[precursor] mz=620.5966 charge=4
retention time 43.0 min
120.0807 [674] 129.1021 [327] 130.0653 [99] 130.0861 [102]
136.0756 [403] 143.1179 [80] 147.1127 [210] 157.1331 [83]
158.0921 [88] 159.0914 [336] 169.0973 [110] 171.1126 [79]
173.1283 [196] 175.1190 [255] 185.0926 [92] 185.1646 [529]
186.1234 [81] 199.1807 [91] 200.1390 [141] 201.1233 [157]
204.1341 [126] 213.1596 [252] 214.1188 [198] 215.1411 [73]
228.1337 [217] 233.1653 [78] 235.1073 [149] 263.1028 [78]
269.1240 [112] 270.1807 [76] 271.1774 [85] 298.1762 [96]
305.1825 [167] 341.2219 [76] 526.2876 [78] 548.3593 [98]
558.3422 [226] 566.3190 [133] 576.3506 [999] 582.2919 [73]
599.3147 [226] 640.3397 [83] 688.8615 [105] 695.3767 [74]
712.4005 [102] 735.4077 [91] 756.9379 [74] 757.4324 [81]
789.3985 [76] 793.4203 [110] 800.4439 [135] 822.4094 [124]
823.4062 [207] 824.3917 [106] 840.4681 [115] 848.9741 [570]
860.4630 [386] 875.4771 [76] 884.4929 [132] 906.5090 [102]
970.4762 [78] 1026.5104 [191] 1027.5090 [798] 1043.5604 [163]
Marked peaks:
y1	147.1127
y2	204.1341
y3	305.1825
y7	793.4203
y8	906.5090
y9	1043.5604
y13^2	756.9379
y14^2	800.4439
y15^2	848.9741
y15^3	566.3190
y16^2	884.4929
b2	214.1188
b6	599.3147
b7	712.4005
y1-18	129.1021
y1-17	130.0861
y4-17^2	201.1233
y15-17^2	840.4681
b6-17	582.2919
b7-17	695.3767
a2	186.1234
PSL internal	298.1762
PSLLD internal	526.2876
imm(F)	120.0807
Putative peptide: VNASLNLAPSLLDKHLNFNITGK
Probability correct: 99%
Molecular formula: C111H183N31O33; Monoisotopic mass: 2478.3595 Da; Precursor error: -0.9 ppm; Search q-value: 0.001; Precursor neutral mass: 2478.357 Da; Order not fixed by the main ion series: V1-N2, A3-N6, L11-K14, N17-I20

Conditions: Proteins were cut into peptides with trypsin. Tandem mass spectra were obtained on Q Exactive HF by means of HCD fragmentation.